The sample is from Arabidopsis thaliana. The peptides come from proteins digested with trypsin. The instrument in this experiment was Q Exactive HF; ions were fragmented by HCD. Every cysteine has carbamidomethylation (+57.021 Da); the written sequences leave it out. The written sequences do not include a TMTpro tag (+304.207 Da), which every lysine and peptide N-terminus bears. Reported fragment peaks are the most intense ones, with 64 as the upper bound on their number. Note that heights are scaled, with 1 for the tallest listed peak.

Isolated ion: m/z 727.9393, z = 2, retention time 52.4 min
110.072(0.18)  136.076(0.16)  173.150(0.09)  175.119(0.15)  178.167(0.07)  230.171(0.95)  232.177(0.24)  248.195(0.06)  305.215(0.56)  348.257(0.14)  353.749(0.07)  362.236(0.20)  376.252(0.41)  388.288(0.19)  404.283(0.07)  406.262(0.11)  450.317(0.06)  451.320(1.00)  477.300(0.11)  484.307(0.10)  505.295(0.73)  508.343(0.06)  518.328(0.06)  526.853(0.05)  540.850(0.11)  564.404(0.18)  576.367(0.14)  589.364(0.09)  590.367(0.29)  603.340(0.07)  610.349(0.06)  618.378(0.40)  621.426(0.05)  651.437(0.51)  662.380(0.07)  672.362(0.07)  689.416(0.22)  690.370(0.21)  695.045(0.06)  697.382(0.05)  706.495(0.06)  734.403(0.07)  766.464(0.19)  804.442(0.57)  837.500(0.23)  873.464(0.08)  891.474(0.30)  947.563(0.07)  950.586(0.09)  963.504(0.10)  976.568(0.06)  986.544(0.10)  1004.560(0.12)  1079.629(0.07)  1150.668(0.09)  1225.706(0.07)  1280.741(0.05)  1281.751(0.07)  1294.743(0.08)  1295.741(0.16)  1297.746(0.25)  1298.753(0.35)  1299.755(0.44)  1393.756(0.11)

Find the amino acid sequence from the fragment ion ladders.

Precursor record: m/z 727.9393 | charge 2+ | neutral mass 1453.864 Da.

From the C-terminus, the y series, with water plus one proton (19.018) as its origin:
y1 451.320: +432.302 = K(+304.21)
y2 564.404: +113.084 = L/I
y3 651.437: +87.033 = S
y4 766.464: +115.027 = D
y5 837.500: +71.036 = A
y6 950.586: +113.086 = L/I
y7 1079.629: +129.043 = E
Between the last y ion and the whole peptide (MH+): 375.24 = A with the terminal +304.21

b series (read from the N-terminus; start 1.007, a proton):
b1 376.252: +375.245 = A with the terminal +304.21
b2 505.295: +129.043 = E
b3 618.378: +113.083 = L/I
b4 689.416: +71.038 = A
b5 804.442: +115.026 = D
b6 891.474: +87.032 = S
b7 1004.560: +113.086 = L/I
Taking water and the last b ion from MH+ leaves 432.30 = K(+304.21)

Record: peptide AEIADSIK, matched; mass 1453.864 Da, calculated. These steps cannot tell L from I.

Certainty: high, 99%
Peak identities: y1 = 451.320; y2 = 564.404; y3 = 651.437; y4 = 766.464; y5 = 837.500; y6 = 950.586; y7 = 1079.629; b1 = 376.252; b2 = 505.295; b3 = 618.378; b4 = 689.416; b5 = 804.442; b6 = 891.474; b7 = 1004.560; b6-H2O = 873.464; b7-H2O = 986.544; a1 = 348.257; a2 = 477.300; a7 = 976.568; cleaved tag = 305.215